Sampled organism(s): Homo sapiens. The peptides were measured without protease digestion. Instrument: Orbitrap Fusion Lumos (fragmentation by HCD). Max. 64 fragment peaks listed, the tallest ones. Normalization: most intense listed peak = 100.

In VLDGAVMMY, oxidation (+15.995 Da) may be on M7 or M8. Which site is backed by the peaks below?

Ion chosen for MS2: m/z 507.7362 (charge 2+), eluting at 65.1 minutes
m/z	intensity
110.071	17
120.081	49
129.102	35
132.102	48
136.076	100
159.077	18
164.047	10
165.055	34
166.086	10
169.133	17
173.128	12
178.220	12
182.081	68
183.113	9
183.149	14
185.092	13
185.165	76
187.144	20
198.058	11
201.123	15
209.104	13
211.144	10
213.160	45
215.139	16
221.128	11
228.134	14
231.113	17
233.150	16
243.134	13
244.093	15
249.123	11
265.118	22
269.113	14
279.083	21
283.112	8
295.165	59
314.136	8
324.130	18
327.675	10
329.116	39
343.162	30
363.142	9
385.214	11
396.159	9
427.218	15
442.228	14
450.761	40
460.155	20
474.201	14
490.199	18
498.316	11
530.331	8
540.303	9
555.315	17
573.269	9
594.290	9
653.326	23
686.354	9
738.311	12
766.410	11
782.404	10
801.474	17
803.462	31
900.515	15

Compatible with y2 at 329.116 and b7 at 686.354: M8. Not compatible: M7. The location is M8: VLDGAVMM[+15.9949]Y.

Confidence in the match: 99%
Explained peaks: [(136.08, "immonium Y"), (182.08, "y1"), (185.17, "a2"), (213.16, "b2"), (228.13, "internal GAV"), (244.09, "internal DGA"), (265.12, "y2-CH4SO"), (329.12, "y2"), (343.16, "internal DGAV"), (396.16, "y3-CH4SO"), (460.16, "y3"), (555.32, "b6"), (686.35, "b7"), (738.31, "y7-CH4SO")]